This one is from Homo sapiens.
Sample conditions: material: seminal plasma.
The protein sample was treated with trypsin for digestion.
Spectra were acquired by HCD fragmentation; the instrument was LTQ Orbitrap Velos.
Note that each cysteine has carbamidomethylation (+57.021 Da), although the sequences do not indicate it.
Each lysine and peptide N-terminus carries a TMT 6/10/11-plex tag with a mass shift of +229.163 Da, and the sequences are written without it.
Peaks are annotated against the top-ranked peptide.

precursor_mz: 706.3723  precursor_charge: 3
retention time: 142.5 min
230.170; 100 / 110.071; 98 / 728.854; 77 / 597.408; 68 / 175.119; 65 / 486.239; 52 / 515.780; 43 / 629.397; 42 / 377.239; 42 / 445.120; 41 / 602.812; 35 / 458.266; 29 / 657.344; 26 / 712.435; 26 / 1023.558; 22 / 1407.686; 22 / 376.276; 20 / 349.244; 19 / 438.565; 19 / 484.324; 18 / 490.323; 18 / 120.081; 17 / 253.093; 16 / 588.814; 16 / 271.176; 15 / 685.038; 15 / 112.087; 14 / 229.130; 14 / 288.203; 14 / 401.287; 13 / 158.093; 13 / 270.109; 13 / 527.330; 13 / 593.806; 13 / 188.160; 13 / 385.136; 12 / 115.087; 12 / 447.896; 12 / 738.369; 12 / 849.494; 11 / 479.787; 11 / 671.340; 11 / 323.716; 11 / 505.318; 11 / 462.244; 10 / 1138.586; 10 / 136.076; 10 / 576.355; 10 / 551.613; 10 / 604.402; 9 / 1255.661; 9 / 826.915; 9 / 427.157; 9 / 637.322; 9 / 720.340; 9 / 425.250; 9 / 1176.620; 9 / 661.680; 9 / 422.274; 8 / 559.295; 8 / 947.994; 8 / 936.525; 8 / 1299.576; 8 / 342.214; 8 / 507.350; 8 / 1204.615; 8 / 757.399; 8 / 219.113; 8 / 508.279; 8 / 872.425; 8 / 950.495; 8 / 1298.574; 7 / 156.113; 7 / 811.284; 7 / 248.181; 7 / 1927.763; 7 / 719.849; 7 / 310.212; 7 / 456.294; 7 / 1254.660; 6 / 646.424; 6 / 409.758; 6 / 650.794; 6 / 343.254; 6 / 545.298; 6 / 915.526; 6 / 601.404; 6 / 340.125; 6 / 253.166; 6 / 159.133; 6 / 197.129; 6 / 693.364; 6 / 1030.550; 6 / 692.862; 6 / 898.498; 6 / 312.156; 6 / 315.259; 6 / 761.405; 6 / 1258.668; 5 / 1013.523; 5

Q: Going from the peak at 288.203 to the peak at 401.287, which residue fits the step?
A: Gap 113.084: leucine or isoleucine (L/I), residue mass 113.084.

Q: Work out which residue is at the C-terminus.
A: It is arginine (R).

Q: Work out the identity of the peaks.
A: 110.071 [H immonium], 112.087 [R-NH3 immonium], 120.081 [F immonium], 158.093 [y1-NH3], 175.119 [y1], 230.170 [cleaved tag], 253.093 [internal-HD], 270.109 [internal-PGD], 271.176 [y2-NH3], 288.203 [y2], 323.716 [b3++], 340.125 [internal-SHD], 349.244 [a1], 377.239 [b1], 385.136 [internal-PGDD], 401.287 [y3], 427.157 [internal-DSSH], 458.266 [b6++], 484.324 [y4-CH4SO], 490.323 [b2], 515.780 [b7++], 559.295 [b8++], 593.806 [b9-H2O++], 597.408 [y5-CH4SO], 602.812 [b9++], 629.397 [b3-NH3], 646.424 [b3], 650.794 [y11-NH3++], 671.340 [b10++], 685.038 [precursor-CH4SO+++], 712.435 [y6-CH4SO], 719.849 [b11-H2O++], 720.340 [b11-NH3++], 728.854 [b11++], 849.494 [y7-CH4SO], 898.498 [b6-NH3], 915.526 [b6], 936.525 [y8-CH4SO], 1013.523 [b7-NH3], 1023.558 [y9-CH4SO], 1030.550 [b7], 1138.586 [y10-CH4SO], 1176.620 [a9], 1204.615 [b9], 1407.686 [y13-CH4SO]

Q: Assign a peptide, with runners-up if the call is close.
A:
- FLRPGDDSSHDLM[+15.9949]LLR (confident, 99%)

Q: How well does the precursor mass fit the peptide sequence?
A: From the calculated m/z, 706.3719, an error of +0.6 ppm follows.

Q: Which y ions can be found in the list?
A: y1, y2 and y3.

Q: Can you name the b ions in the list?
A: b1, b2, b3, b6, b7, b8, b9, b10 and b11.

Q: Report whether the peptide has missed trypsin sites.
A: Zero missed sites.